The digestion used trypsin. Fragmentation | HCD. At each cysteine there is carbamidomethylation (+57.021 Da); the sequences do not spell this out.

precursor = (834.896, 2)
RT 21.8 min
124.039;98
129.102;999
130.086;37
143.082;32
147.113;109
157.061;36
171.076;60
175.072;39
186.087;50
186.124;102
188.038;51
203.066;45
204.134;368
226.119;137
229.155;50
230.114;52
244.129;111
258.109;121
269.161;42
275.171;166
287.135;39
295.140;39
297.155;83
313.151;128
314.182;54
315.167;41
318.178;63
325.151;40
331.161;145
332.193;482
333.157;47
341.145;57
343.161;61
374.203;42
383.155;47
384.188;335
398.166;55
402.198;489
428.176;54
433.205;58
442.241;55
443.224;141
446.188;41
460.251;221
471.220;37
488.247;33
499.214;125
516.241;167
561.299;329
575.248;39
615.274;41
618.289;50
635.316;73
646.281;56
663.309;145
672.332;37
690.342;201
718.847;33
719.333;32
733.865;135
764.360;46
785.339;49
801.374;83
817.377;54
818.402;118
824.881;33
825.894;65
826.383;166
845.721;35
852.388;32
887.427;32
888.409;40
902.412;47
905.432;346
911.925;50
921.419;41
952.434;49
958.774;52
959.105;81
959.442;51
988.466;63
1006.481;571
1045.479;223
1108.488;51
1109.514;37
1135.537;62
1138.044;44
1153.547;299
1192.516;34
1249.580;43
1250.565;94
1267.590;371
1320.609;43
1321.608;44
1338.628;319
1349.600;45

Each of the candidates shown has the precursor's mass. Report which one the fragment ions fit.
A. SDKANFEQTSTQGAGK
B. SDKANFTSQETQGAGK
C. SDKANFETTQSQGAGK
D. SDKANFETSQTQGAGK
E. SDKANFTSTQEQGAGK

It's B: SDKANFTSQETQGAGK. b and y ions that find a matching peak: 17 for A, 21 for B, 15 for C, 17 for D and 19 for E.

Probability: 0.99
Ions assigned: y1-H2O (129.102), y1-NH3 (130.086), y1 (147.113), a2 (175.072), AN internal (186.087), y2-H2O (186.124), b2 (203.066), y2 (204.134), TQ internal (230.114), DK internal (244.129), QE internal (258.109), y3 (275.171), TQG internal (287.135), b3-H2O (313.151), y4-H2O (314.182), y4-NH3 (315.167), b3 (331.161), y4 (332.193), ANF internal (333.157), a4 (374.203), b4-H2O (384.188), b4 (402.198), y5-NH3 (443.224), TSQE internal (446.188), y5 (460.251), a5 (488.247), b5-NH3 (499.214), b5 (516.241), y6 (561.299), a6 (635.316), b6-NH3 (646.281), b6 (663.309), y7-H2O (672.332), y7 (690.342), y14(2+) (733.865), b7 (764.360), y8-NH3 (801.374), y8 (818.402), prec-H2O(2+) (825.894), prec-NH3(2+) (826.383), y9-H2O (887.427), y9-NH3 (888.409), y9 (905.432), y10-H2O (988.466), y10 (1006.481), b10 (1108.488), y11-H2O (1135.537), y11 (1153.547), b11-NH3 (1192.516), y12-H2O (1249.580), y12-NH3 (1250.565), y12 (1267.590), y13-H2O (1320.609), y13-NH3 (1321.608), y13 (1338.628)